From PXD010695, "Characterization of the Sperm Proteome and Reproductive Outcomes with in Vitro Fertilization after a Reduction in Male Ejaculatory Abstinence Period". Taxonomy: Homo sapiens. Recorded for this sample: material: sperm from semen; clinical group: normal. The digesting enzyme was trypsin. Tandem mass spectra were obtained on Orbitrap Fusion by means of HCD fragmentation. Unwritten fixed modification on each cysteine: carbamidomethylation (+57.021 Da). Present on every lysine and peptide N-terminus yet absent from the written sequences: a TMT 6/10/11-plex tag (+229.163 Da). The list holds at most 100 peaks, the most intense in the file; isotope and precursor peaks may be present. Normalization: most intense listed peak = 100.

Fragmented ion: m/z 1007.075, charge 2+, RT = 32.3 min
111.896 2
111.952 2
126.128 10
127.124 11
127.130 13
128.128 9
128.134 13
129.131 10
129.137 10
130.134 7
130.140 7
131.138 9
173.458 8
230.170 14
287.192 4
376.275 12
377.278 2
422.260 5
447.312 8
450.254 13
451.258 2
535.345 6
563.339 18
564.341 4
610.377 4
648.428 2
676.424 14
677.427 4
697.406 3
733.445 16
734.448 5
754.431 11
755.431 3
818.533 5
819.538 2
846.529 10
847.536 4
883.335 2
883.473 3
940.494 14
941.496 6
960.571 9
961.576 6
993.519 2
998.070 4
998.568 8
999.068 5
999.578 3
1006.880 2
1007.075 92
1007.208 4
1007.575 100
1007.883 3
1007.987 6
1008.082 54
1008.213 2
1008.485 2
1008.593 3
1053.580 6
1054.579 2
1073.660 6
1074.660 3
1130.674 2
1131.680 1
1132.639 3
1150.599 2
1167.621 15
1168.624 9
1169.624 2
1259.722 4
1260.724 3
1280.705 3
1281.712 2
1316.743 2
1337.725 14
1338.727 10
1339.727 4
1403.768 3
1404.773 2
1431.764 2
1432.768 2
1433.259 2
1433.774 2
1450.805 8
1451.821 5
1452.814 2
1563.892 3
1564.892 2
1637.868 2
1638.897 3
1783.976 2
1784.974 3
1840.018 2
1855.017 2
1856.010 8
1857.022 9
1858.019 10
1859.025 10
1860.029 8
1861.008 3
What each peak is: [(376.28, "y1 +K"), (447.31, "y2 +A"), (610.38, "y3 +Y"), (697.41, "y4 +S"), (754.43, "y5 +G"), (883.47, "y6 +E"), (940.49, "y7 +G"), (1053.58, "y8 +L"), (1167.62, "y9 +N"), (1280.71, "y10 +I"), (1337.73, "y11 +G"), (1450.81, "y12 +L"), (1563.89, "y13 +L"), (287.19, "b1 +G"), (450.25, "b2 +Y"), (563.34, "b3 +L"), (676.42, "b4 +L"), (733.45, "b5 +G"), (846.53, "b6 +I"), (960.57, "b7 +N"), (1073.66, "b8 +L"), (1130.67, "b9 +G"), (1259.72, "b10 +E"), (1316.74, "b11 +G"), (1403.77, "b12 +S"), (1637.87, "b14 +YA"), (1150.60, "y9-NH3"), (422.26, "a2"), (535.35, "a3"), (648.43, "a4"), (818.53, "a6"), (998.07, "prec-H2O^2+"), (998.57, "prec-NH3^2+"), (1007.08, "prec^2+"), (230.17, "cleaved tag"), (126.13, "reporter"), (127.12, "reporter"), (127.13, "reporter"), (128.13, "reporter"), (128.13, "reporter"), (129.13, "reporter"), (129.14, "reporter"), (130.13, "reporter"), (130.14, "reporter"), (131.14, "reporter"), (377.28, "y1 13C"), (451.26, "b2 13C"), (564.34, "b3 13C"), (677.43, "b4 13C"), (734.45, "b5 13C"), (755.43, "y5 13C"), (819.54, "a6 13C"), (847.54, "b6 13C"), (941.50, "y7 13C"), (961.58, "b7 13C"), (999.07, "prec-NH3^2+ 13C"), (999.58, "prec-NH3^2+ 13C2"), (1007.58, "prec^2+ 13C"), (1008.08, "prec^2+ 13C2"), (1054.58, "y8 13C"), (1074.66, "b8 13C"), (1131.68, "b9 13C"), (1168.62, "y9 13C"), (1169.62, "y9 13C2"), (1260.72, "b10 13C"), (1281.71, "y10 13C"), (1338.73, "y11 13C"), (1339.73, "y11 13C2"), (1404.77, "b12 13C"), (1451.82, "y12 13C"), (1452.81, "y12 13C2"), (1564.89, "y13 13C")]
Interpretation: GYLLGINLGEGSYAK (confidence 0.99)
PTMs: only the fixed ones; Chemical formula: C87[13C]8H151N19[15N]2O26; Calculated monoisotopic mass: 2012.1348 Da; Matched intensity: 87%; Source protein: Testis-specific serine/threonine-protein kinase 1 (TSSK1B, Q9BXA7); Protein positions: 11-25; Species: Homo sapiens; Measured neutral mass: 2012.135 Da